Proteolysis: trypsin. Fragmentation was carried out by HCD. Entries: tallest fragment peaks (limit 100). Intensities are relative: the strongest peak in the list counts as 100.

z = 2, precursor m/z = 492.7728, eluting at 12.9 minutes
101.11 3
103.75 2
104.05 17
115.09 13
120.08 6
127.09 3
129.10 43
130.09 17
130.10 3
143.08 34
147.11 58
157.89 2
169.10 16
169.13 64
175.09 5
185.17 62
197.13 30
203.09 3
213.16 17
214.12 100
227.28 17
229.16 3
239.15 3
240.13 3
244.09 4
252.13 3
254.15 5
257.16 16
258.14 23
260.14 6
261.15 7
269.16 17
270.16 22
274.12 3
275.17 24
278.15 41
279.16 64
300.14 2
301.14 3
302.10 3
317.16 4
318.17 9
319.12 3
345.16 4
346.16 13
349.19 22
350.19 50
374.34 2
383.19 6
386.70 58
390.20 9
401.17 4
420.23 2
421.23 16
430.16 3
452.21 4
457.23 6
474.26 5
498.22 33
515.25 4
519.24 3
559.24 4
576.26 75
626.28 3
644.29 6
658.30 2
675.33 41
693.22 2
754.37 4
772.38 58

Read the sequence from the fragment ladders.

The precursor's neutral mass is 983.531 Da, given m/z 492.7728 and charge 2+.

Reading the y ions from the C-terminus, with water plus a proton (19.018) as the start:
y1 147.11: +128.09 = K
y2 275.17: +128.06 = Q
y3 390.20: +115.03 = D
y4 519.24: +129.04 = E
y5 576.26: +57.02 = G
y6 675.33: +99.07 = V
y7 772.38: +97.05 = P
What remains between the final y ion and the whole peptide (MH+)? 212.16 = tentatively L/I + V, order unknown

Reading, N- to C-terminus: [212.16]PVGEDQK (unresolved stretches are given as masses).

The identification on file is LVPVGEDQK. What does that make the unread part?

The gap of 212.16 is LV, calculated 212.152.
Whole peptide: calculated 983.529 Da, measured 983.531.

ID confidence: 99%
Annotated peaks: 147.11 is y_1, 275.17 is y_2, 390.20 is y_3, 519.24 is y_4, 576.26 is y_5, 675.33 is y_6, 772.38 is y_7, 386.70 is y_7++, 213.16 is b_2, 129.10 is y_1-H2O, 130.09 is y_1-NH3, 257.16 is y_2-H2O, 258.14 is y_2-NH3, 559.24 is y_5-NH3, 658.30 is y_6-NH3, 754.37 is y_7-H2O, 185.17 is a_2, 254.15 is internal PVG, 302.10 is internal GED, 383.19 is internal PVGE, 401.17 is internal VGED, 430.16 is internal GEDQ, 498.22 is internal PVGED, 626.28 is internal PVGEDQ, 101.11 is K immonium